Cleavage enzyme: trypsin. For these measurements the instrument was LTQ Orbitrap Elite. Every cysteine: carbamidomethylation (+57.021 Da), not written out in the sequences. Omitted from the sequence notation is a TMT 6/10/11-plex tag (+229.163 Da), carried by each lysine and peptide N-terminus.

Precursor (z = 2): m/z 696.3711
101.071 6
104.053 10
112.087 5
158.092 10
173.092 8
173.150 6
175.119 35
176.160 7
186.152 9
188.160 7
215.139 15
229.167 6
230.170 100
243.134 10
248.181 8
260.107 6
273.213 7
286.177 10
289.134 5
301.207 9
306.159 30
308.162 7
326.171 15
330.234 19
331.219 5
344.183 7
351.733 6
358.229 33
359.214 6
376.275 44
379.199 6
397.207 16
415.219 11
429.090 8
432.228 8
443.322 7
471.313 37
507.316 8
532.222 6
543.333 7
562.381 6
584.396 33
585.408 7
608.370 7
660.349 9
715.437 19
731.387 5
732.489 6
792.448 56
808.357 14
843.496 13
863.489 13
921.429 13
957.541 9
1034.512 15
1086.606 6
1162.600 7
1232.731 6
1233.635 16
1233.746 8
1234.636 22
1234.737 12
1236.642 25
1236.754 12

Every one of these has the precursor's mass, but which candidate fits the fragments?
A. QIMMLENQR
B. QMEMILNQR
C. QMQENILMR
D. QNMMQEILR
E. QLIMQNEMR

Chosen: E (QLIMQNEMR). Match counts for b and y ions: 5 for A, 3 for B, 4 for C, 3 for D and 10 for E.

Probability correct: 0.99
Interpreted peaks: 101.071 Imm-Q; 104.053 Imm-M; 112.087 Imm-R-NH3; 158.092 y1-NH3; 175.119 y1; 230.170 cleaved tag; 289.134 y2-NH3; 306.159 y2; 330.234 a1; 358.229 b1; 443.322 a2; 471.313 b2; 532.222 y4-NH3; 584.396 b3; 715.437 b4; 843.496 b5; 921.429 y7; 957.541 b6; 1034.512 y8